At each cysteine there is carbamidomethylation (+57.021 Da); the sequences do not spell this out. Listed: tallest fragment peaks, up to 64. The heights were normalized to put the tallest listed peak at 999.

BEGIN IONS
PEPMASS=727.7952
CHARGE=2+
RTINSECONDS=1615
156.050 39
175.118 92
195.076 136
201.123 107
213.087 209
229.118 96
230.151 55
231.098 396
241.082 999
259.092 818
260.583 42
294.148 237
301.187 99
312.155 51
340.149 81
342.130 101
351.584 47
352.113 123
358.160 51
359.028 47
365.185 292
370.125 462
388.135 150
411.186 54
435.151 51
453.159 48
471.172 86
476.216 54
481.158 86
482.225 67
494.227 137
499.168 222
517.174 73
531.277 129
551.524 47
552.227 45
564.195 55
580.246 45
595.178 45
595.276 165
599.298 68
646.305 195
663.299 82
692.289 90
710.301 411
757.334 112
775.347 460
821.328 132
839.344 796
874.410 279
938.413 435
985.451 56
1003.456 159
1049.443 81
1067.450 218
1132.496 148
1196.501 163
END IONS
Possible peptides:
1. EEEEVEDTEAM[Oxidation]K | confident, 99%
Modified residues: oxidation on M11
Precursor error: -0.5 ppm
Intensity explained: 82%
Bonds covered: 9 of 11
Species: Entamoeba histolytica
Observed mass: 1453.576 Da
Fragment assignments: int. EV-CO (201.123); int. EV (229.118); y2-CH4SO+ (230.151); a2+ (231.098); b2-H2O+ (241.082); b2+ (259.092); y2+ (294.148); y3-CH4SO+ (301.187); int. EEV-H2O (340.149); int. EEV (358.160); y3+ (365.185); b3-H2O+ (370.125); b3+ (388.135); y4-H2O+ (476.216); y4+ (494.227); b4-H2O+ (499.168); b4+ (517.174); y5-CH4SO+ (531.277); y5+ (595.276); y6-CH4SO+ (646.305); y6-H2O+ (692.289); y6+ (710.301); y7-CH4SO+ (775.347); y7-H2O+ (821.328); y7+ (839.344); y8-CH4SO+ (874.410); y8+ (938.413); y9-CH4SO+ (1003.456); y9-H2O+ (1049.443); y9+ (1067.450); y10-CH4SO+ (1132.496); y10+ (1196.501)

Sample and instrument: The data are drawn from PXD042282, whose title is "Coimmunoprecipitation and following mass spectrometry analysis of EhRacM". This sample is of Entamoeba histolytica HM-1:IMSS origin. The digesting enzyme was trypsin. Spectrometer: Orbitrap Fusion Lumos.